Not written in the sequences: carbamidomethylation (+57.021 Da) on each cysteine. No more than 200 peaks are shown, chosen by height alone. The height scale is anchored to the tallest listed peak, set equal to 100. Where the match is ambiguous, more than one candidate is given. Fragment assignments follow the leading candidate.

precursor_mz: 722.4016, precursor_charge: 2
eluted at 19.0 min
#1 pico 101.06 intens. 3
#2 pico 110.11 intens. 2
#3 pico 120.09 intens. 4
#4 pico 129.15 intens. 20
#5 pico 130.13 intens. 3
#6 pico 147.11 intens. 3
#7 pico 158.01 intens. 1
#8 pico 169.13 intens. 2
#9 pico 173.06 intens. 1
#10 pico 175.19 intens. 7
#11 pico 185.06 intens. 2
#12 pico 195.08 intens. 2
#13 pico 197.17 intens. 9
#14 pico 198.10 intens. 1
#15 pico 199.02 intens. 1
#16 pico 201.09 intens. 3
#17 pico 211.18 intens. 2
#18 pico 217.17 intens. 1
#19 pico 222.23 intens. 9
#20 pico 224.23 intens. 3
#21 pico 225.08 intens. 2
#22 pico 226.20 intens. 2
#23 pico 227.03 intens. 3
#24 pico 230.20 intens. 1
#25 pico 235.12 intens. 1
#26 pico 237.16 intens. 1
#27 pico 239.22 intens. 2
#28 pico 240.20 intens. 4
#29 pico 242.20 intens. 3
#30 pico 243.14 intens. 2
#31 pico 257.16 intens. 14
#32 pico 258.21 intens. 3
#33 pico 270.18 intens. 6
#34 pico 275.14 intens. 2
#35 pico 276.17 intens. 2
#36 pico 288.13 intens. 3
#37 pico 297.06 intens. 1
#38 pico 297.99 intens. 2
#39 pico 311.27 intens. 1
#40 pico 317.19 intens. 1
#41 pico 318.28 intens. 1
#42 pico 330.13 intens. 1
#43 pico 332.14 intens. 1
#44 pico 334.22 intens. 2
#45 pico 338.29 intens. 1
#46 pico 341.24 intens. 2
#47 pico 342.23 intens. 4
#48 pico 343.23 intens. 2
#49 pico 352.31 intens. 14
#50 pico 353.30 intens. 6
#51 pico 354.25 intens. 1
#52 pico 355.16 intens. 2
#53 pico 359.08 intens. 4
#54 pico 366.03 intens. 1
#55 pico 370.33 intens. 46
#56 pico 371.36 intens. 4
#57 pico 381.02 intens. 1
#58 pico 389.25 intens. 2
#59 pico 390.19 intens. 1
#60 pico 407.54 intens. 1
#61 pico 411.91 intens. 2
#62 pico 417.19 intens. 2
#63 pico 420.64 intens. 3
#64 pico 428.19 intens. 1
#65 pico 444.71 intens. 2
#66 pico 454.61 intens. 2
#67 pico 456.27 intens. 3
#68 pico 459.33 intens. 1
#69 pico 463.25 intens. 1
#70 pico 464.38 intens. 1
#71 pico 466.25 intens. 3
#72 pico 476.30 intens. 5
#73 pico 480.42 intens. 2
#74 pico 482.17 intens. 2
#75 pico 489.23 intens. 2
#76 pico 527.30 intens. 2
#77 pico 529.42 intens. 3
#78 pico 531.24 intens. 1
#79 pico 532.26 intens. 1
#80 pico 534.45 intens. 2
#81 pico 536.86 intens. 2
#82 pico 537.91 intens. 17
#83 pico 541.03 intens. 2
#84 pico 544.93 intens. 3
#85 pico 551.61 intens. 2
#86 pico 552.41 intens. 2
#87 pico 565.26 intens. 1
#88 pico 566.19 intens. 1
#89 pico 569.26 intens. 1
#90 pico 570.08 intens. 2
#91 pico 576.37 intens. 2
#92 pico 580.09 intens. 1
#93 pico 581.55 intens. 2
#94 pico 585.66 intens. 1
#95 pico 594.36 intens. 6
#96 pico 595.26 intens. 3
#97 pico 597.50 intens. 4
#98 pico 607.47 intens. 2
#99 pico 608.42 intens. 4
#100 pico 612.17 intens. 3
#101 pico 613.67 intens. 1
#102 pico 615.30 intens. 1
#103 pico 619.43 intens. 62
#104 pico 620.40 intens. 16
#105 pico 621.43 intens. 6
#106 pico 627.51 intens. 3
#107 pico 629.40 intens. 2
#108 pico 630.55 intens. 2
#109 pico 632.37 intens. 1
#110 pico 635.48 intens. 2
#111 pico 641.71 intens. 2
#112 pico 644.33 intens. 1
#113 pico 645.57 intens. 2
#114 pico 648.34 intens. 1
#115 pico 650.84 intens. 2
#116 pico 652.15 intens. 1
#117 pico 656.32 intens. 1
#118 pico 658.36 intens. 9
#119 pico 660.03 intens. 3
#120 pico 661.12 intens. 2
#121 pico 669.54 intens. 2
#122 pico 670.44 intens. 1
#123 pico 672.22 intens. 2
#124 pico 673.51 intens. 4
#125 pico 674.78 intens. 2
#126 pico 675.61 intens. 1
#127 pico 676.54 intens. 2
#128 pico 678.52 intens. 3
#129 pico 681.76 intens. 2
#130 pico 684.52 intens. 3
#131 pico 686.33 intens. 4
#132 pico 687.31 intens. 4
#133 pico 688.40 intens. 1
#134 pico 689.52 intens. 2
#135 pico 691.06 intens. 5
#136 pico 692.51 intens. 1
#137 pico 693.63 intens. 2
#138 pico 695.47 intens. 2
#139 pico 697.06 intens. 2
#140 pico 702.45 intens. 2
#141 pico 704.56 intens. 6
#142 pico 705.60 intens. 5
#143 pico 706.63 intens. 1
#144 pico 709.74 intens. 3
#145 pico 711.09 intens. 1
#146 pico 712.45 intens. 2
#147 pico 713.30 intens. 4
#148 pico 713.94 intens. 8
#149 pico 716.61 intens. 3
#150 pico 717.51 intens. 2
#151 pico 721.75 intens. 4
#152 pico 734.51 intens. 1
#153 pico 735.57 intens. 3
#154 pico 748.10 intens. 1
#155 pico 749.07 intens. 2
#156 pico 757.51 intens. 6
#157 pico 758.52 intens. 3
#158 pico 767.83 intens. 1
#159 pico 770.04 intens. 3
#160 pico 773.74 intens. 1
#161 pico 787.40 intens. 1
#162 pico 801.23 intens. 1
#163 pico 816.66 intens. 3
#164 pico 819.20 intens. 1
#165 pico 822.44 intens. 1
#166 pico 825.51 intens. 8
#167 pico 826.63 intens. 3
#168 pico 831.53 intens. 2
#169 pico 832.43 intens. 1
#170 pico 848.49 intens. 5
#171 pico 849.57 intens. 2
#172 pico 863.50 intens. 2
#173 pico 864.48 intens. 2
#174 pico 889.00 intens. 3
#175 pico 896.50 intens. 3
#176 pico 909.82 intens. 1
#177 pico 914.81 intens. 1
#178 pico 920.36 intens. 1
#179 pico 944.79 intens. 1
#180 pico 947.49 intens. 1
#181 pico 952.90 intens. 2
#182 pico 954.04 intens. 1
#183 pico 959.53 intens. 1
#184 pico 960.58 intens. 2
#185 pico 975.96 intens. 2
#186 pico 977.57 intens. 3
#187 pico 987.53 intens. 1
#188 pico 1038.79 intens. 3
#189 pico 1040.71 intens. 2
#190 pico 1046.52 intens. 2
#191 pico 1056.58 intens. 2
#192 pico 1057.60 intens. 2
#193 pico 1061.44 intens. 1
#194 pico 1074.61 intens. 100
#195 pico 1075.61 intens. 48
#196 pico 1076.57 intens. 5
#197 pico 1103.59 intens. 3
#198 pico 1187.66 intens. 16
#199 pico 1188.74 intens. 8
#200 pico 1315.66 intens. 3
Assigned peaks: [(175.19, "y1 +R"), (619.43, "y5"), (848.49, "y7 +ND"), (977.57, "y8 +E"), (1074.61, "y9 +P"), (537.91, "y9++"), (1187.66, "y10 +I"), (1315.66, "y11 +K"), (658.36, "y11++"), (257.16, "b2 +KK"), (370.33, "b3 +I"), (825.51, "b7"), (239.22, "b2-H2O"), (240.20, "b2-NH3"), (352.31, "b3-H2O"), (371.36, "b3 M+1"), (620.40, "y5 M+1"), (826.63, "b7 M+1"), (849.57, "y7 M+1"), (1075.61, "y9 M+1"), (1188.74, "y10 M+1")]
Putative IDs:
1. KKIPENDPYALR (almost certain)
Modified residues: none | Calculated mass: 1442.7882 Da | Mass error: +0.3 ppm | Bond coverage: 7 of 11 | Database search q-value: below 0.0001 | Species: Toxoplasma gondii | Neutral mass: 1442.789 Da

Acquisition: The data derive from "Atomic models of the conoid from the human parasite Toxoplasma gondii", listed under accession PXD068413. Sample: Toxoplasma gondii. Proteolytic enzyme: trypsin. Instrument of acquisition: Orbitrap Eclipse. Fragment masses are of low resolution, good to about 0.5 m/z.